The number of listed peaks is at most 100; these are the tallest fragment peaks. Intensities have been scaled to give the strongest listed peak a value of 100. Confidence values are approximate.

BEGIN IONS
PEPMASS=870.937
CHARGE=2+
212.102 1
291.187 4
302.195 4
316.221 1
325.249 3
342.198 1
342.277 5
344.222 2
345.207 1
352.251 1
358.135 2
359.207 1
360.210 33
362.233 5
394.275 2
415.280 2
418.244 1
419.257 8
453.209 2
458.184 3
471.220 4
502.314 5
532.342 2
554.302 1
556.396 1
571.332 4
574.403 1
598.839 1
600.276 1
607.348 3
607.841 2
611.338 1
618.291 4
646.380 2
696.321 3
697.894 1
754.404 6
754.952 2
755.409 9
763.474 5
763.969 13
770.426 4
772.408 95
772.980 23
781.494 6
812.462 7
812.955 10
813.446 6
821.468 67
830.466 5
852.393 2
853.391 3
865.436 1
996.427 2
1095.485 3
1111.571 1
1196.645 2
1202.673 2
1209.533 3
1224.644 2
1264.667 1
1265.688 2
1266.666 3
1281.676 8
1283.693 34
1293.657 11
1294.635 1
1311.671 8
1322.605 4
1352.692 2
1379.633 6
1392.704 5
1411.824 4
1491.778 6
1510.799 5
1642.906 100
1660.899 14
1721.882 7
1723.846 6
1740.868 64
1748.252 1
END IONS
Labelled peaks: b2 at 291.19 | y3-H2O at 344.22 | y3-NH3 at 345.21 | b3-H3PO4 at 360.21 | y3 at 362.23 | y4 at 419.26 | b3 at 458.18 | y5 at 532.34 | y6 at 646.38 | b9 at 996.43 | b10 at 1095.49 | b11-H3PO4 at 1111.57 | b11 at 1209.53 | b12-H3PO4 at 1224.64 | y13-H2O at 1265.69 | y13-NH3 at 1266.67 | b13-H3PO4 at 1281.68 | y13 at 1283.69 | b12 at 1322.61 | y14-H3PO4 at 1352.69 | b13 at 1379.63 | precursor at 1740.87
Suggested sequence: R[Label:13C(6)]QS[Phospho]PPASGEVNLGPNK[Label:2H(4)]
Probability correct: 90%
Modified residues: a heavy SILAC label on R1, phosphorylation on S3 and a SILAC label on K16; Cleavages seen: 7 of 15; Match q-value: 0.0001; Protein's organism: Homo sapiens; Stretches of unproven order: R1-Q2, P4-E9, P14-K16

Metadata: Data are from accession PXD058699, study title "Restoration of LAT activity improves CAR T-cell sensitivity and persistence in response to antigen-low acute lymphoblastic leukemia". Derived from Homo sapiens. The sample was digested using trypsin. Data were collected on Q Exactive HF-X. Multiply charged fragments may be listed at their singly charged m/z, since the data were charge-deconvoluted.